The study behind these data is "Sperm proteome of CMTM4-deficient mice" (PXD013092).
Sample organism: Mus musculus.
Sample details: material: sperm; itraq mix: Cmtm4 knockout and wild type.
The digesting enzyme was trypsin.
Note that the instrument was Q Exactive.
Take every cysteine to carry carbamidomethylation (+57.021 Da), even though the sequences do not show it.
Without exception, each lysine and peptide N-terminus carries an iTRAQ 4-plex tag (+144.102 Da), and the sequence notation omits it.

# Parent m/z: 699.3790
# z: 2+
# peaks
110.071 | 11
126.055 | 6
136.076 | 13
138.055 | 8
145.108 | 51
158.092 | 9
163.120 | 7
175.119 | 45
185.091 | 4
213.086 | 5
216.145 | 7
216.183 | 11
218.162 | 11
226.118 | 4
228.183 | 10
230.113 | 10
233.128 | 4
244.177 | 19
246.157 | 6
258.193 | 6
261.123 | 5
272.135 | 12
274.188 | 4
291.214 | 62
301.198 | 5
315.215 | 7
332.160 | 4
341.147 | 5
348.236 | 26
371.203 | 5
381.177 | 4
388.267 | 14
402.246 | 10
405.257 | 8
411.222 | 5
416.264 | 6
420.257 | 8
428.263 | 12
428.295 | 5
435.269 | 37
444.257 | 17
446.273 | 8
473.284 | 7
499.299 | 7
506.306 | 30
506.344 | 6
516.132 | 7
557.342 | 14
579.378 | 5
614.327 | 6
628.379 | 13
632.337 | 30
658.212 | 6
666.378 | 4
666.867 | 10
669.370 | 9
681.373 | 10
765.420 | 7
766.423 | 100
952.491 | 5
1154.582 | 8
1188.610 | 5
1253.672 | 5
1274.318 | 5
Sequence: VTTADPYASGK, confident, 99%
Mods: only the fixed ones
Backbone bonds with an ion: 8 of 10
From protein: Large ribosomal subunit protein bL19m (Mrpl19, Q9D338)
Measured neutral mass: 1396.743 Da
Order not shown by the fragments: A4-D5
Peak labels: 136.076 immonium Y, 145.108 cleaved tag, 185.091 internal DP-CO, 213.086 internal DP, 216.183 a(1), 233.128 internal PY-CO, 244.177 b(1), 261.123 internal PY, 274.188 y(1)-NH3, 291.214 y(1), 332.160 internal PYA, 348.236 y(2), 428.263 b(3)-H2O, 435.269 y(3), 446.273 b(3), 499.299 b(4)-H2O, 506.306 y(4), 614.327 b(5)-H2O, 632.337 b(5), 669.370 y(5), 766.423 y(6), 952.491 y(8), 1154.582 y(10)